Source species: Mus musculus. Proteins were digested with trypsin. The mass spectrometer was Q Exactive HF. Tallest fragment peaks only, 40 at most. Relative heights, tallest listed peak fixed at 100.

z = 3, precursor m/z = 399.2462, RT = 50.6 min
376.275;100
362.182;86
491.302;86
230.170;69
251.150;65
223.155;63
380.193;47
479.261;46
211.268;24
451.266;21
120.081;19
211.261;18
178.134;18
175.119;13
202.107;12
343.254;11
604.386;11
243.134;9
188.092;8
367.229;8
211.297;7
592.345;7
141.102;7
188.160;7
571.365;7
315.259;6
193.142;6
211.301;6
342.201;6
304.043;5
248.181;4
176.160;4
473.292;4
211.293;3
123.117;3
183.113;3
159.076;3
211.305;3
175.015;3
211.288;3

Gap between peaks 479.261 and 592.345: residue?
The match is leucine or isoleucine (L/I): gap 113.084, residue mass 113.084.

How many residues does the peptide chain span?
Length: 8 residues.

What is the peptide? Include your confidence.
1. HIEVLIDK(+229.16) [0.99]

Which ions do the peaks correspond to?
376.275: y1 +K(+229.16) | 491.302: y2 +D | 604.386: y3 +I | 473.292: y6^2 +EVL | 251.150: b2 +HI | 380.193: b3 +E | 479.261: b4 +V | 592.345: b5 +L | 362.182: b3-18 | 223.155: a2 | 451.266: a4 | 243.134: int. IE | 342.201: int. IEV | 230.170: whole tag

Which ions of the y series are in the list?
y1, y2, y3 and y6.